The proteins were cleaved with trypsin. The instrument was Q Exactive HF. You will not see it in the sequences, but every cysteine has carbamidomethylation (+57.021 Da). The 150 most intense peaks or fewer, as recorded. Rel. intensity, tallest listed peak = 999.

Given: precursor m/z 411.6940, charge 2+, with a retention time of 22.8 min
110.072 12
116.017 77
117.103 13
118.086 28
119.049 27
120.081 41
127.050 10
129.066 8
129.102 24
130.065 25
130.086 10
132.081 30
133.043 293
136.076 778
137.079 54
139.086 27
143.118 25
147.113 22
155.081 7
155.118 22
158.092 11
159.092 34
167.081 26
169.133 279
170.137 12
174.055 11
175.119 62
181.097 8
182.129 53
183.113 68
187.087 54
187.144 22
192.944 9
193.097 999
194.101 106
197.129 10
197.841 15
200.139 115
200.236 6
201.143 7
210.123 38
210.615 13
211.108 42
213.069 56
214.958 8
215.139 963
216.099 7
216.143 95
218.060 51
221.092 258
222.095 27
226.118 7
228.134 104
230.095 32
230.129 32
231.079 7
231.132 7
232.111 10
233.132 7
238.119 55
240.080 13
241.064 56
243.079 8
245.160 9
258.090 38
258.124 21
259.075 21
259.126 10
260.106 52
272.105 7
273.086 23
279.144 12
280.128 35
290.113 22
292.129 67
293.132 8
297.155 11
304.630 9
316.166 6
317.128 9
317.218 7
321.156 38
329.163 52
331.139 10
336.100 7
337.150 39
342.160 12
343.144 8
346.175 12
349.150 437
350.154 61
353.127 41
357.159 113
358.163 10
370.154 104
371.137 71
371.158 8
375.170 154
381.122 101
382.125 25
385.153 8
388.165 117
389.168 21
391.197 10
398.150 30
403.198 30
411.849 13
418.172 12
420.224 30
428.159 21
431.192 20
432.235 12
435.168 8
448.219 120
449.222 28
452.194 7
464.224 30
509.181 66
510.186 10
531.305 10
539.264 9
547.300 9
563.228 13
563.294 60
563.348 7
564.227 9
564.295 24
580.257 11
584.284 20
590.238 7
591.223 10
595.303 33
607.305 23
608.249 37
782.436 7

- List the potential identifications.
  1. GYQVCPV - fairly high

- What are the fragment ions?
  y1 (118.086), immonium C(cam) (133.043), immonium Y (136.076), immonium Y M+1 (137.079), a2 (193.097), a2 M+1 (194.101), y2-H2O (197.129), int. QV-CO (200.139), int. QV-CO M+1 (201.143), y2 (215.139), y2 M+1 (216.143), b2 (221.092), b2 M+1 (222.095), int. QV (228.134), int. CP-CO (230.095), int. VC-CO (232.111), int. CP (258.090), int. VC (260.106), int. YQ (292.129), int. YQ M+1 (293.132), a3 (321.156), b3-H2O (331.139), b3 (349.150), b3 M+1 (350.154), y3-H2O (357.159), y3-H2O M+1 (358.163), y3 (375.170), int. QVC (388.165), int. QVC M+1 (389.168), int. YQV (391.197), a4 (420.224), b4-NH3 (431.192), b4 (448.219), b4 M+1 (449.222), a5 (580.257), b5-H2O (590.238), b5-NH3 (591.223), b5 (608.249)

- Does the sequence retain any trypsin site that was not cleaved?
  No site was missed.

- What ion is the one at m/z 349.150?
  At m/z 349.150: b3, corresponding to the first 3 residues (GYQ), charge 1+.